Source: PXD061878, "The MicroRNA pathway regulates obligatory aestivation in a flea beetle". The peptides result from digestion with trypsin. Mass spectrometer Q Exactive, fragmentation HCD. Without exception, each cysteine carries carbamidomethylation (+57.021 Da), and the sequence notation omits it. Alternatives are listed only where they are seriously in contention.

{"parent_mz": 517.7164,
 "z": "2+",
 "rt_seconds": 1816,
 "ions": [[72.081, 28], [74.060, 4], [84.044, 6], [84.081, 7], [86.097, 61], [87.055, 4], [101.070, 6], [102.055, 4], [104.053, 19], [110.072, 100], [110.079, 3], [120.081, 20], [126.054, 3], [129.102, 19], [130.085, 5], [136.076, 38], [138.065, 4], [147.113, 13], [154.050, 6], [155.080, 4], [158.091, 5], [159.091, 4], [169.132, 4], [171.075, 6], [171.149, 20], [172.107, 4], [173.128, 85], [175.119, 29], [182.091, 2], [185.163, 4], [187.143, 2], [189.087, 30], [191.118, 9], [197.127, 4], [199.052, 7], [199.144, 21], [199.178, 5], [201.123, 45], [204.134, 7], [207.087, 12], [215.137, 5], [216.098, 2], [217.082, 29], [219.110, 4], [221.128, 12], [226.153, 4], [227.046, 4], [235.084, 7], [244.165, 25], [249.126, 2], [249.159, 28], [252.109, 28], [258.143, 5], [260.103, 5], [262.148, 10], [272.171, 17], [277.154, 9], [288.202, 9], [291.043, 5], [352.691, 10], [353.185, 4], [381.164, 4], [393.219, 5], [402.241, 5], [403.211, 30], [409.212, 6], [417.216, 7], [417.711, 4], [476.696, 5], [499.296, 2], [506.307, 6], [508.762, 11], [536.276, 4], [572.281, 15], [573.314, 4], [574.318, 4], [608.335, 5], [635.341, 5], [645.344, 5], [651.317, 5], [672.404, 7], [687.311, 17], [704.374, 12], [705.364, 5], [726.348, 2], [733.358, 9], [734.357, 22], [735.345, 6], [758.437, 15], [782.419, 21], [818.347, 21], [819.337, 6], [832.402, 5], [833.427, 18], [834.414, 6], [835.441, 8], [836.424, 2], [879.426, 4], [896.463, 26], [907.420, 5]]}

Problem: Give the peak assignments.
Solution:
ion	m/z
y1	175.119
y2	262.148
y3	409.212
y4	572.281
y5	687.311
y6	818.347
b2	217.082
y1-NH3	158.091
a2	189.087
imm. E-H2O	84.044
imm. E	102.055
imm. M	104.053
imm. F	120.081
imm. Y	136.076

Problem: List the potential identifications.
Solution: SEMDYFSR
Match confidence: confident, 99%

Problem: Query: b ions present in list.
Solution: b2.

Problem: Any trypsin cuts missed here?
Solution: No missed cleavages.

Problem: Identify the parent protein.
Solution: dihydrofolate reductase (PSYICH_LOCUS3106, A0A9P0CPS8), residues 29 to 36.

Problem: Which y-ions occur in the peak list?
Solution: y1, y2, y3, y4, y5 and y6.